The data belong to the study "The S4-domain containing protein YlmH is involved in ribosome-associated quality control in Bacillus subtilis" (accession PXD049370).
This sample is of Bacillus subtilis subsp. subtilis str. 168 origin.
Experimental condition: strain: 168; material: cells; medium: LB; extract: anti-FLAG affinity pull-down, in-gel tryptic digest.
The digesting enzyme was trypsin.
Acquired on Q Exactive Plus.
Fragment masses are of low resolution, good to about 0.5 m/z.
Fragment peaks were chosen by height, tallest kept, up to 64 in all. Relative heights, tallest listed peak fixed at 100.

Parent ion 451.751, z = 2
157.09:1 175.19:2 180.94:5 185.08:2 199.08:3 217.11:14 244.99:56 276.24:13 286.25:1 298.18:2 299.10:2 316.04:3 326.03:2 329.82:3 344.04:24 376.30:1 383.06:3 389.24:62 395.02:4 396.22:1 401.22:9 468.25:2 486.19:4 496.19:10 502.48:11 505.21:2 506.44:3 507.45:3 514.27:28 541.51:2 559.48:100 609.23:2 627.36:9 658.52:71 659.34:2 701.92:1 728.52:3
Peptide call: DEVGILTR
Confidence in the match: near certain, 99%
Other contenders: -
Mods: none
Chemical formula: C38H67N11O14
Calculated monoisotopic mass: 901.4869 Da
Share of listed intensity explained: 91%
Protein match: Methyl-accepting chemotaxis protein McpC (mcpC, P54576)
Residues: 329-336
Stretches of unproven order: D1-E2
Annotated peaks:
175.19 y1
217.11 a2
244.99 b2
276.24 y2
316.04 a3
326.03 b3-H2O
329.82 y6^2
344.04 b3
389.24 y3
401.22 b4
496.19 b5-H2O
502.48 y4
514.27 b5
559.48 y5
627.36 b6
658.52 y6
659.34 y6 13C
728.52 b7